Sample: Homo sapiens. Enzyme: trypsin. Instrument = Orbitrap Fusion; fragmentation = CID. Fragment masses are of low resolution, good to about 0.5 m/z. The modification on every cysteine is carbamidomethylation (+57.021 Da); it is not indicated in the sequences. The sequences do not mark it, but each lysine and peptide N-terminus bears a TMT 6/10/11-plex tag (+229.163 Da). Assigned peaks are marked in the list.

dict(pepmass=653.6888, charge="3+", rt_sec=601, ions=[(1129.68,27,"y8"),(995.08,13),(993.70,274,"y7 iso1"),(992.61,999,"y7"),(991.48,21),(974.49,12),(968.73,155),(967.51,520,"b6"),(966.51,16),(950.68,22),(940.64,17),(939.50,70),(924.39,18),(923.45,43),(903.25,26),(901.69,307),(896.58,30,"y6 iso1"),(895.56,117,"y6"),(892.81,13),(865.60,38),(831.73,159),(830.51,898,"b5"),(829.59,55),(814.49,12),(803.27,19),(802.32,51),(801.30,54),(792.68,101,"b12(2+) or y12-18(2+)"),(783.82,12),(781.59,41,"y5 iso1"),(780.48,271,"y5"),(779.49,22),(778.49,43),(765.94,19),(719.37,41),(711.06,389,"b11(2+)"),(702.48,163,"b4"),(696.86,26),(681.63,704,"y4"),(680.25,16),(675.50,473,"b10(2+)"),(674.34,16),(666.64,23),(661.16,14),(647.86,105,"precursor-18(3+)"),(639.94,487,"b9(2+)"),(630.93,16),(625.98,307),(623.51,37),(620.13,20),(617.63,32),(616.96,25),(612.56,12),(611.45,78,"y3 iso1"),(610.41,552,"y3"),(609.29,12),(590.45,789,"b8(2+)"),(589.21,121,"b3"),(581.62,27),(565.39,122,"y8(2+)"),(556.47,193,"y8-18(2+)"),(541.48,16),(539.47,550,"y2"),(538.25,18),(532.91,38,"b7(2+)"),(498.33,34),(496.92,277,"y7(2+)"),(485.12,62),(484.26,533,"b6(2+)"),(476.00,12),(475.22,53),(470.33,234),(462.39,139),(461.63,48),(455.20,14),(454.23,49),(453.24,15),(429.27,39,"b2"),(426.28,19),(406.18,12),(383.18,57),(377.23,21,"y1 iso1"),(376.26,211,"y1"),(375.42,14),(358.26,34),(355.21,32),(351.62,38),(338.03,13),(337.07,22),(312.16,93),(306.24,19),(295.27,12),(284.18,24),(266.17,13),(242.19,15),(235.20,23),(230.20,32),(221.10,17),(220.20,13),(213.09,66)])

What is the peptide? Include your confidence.
QACLQHPDVAAYK (confidence 0.99)

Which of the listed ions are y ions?
y1, y2, y3, y4, y5, y6, y7 and y8.

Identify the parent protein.
Catenin alpha-1 (CTNNA1, P35221), residues 226 to 238.